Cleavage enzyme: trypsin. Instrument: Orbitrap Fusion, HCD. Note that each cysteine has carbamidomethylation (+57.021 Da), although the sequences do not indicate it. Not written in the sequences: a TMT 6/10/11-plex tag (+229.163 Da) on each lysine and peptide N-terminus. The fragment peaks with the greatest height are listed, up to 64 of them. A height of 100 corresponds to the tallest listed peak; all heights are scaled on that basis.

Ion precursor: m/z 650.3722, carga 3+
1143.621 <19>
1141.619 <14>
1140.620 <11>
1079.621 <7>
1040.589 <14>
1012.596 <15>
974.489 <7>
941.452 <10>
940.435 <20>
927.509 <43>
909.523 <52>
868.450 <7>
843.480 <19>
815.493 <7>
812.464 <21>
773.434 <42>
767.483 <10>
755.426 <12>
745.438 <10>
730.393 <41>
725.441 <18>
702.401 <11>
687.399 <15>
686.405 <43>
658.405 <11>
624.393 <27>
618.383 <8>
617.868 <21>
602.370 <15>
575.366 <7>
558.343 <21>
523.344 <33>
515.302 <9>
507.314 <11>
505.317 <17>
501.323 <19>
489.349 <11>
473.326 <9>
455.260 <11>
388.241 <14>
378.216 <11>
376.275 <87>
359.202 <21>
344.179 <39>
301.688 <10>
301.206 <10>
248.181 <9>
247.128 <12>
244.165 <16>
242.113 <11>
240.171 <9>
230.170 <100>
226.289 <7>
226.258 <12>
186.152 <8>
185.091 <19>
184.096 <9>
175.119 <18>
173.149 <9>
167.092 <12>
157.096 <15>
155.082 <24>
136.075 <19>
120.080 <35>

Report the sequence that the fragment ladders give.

Precursor m/z 650.3722 at 3+ works out to 1948.095 Da neutral mass.

Stepping through the y ions from the C-terminus, beginning from water plus a proton (19.018):
y1 376.275: +357.257 = K(+229.16)
y2 523.344: +147.069 = F
y3 624.393: +101.049 = T
y4 725.441: +101.048 = T
y5 812.464: +87.023 = S
y6 909.523: +97.059 = P
y8 1079.621: +170.098 = a gap that fits A + V, or G + L/I (order open)
From the final y ion to the full peptide (MH+): 869.48 = a gap, not read here

b ladder from the N-terminus, baseline proton = 1.007:
b1 301.206: +300.199 = A with the terminal +229.16
b2 388.241: +87.035 = S
b3 501.323: +113.082 = L/I
b4 558.343: +57.020 = G
b5 686.405: +128.062 = Q
b6 773.434: +87.029 = S
b8 927.509: +154.075 = a gap that fits G + P (order open)
b9 1040.589: +113.080 = L/I

Given the precursor mass, the b ion at 773.434 and the y ion at 1079.621 break bonds that are 97.05 apart: P
Given the precursor mass, the b ion at 927.509 and the y ion at 1079.621 break bonds that are 57.02 apart: G

Spectrum assigned to ASIGQSPGLPSTTFK (calc. 1948.104 Da). Telling L from I takes more than these masses.

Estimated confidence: 99%
What each peak is: 376.28 is y1; 523.34 is y2; 624.39 is y3; 725.44 is y4; 812.46 is y5; 909.52 is y6; 455.26 is y6 2+; 1079.62 is y8; 301.21 is b1; 388.24 is b2; 501.32 is b3; 558.34 is b4; 686.41 is b5; 773.43 is b6; 927.51 is b8; 1040.59 is b9; 755.43 is b6-H2O; 473.33 is a3; 658.41 is a5; 745.44 is a6; 1012.60 is a9; 155.08 is internal-PG; 157.10 is internal-SP-CO; 185.09 is internal-SP; 242.11 is internal-SPG; 120.08 is Imm-F; 230.17 is tag ion